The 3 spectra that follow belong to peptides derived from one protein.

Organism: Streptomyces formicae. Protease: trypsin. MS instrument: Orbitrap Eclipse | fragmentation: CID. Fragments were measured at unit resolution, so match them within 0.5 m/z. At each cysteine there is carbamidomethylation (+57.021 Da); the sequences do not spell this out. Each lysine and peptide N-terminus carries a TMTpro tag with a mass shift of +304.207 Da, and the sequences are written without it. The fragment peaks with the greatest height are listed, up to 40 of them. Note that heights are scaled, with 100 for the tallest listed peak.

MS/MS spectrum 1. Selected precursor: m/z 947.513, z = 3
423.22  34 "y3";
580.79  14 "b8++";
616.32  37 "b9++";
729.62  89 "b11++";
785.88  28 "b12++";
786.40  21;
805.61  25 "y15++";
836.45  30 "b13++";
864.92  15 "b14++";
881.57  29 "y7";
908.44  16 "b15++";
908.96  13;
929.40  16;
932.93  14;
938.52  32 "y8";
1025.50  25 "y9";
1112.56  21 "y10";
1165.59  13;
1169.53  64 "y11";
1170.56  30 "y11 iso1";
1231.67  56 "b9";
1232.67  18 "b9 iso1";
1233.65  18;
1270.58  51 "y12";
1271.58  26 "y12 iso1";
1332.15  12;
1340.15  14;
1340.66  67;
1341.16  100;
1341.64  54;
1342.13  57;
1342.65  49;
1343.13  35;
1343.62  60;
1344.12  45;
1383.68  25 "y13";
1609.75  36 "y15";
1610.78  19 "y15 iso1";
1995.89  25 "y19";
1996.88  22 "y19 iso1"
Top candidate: AVVRDPAFAPELTGSSGPFTIFTR
Probability correct: 0.99

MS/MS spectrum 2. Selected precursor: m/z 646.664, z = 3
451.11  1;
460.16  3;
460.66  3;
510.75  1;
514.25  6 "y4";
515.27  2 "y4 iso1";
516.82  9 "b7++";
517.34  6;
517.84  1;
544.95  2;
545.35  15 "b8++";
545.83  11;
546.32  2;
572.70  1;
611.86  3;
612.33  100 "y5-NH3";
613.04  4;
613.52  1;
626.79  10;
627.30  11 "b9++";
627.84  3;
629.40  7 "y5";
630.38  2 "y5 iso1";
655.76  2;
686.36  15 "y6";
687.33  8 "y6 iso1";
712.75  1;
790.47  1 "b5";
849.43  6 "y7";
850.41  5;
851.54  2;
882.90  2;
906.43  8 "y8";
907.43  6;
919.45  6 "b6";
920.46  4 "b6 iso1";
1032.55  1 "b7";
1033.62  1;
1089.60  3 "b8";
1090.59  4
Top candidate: IADGEELGYGDPELR
Probability correct: 0.99

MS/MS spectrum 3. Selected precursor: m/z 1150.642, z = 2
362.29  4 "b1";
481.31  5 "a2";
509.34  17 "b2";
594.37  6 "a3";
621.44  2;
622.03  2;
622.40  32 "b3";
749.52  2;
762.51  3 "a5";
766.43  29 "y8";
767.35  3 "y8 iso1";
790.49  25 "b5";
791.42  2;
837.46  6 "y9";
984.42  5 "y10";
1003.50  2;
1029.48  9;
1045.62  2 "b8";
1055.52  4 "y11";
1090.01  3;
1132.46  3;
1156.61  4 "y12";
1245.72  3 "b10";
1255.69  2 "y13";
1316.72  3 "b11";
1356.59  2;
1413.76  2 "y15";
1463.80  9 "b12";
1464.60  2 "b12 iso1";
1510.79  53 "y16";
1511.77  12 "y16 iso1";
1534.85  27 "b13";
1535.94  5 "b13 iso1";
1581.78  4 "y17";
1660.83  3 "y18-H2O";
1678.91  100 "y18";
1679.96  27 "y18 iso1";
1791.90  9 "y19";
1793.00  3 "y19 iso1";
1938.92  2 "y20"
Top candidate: GFLPAPGTVTAFAPPSGPGVR
Probability correct: 0.99

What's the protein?
biotin carboxylase (KY5_5057c, A0A291QF60).

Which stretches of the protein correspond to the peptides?
IADGEELGYGDPELR (314-328), GFLPAPGTVTAFAPPSGPGVR (344-364), AVVRDPAFAPELTGSSGPFTIFTR (421-444).

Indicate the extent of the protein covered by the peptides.
10%, that is 60 of 591 residues.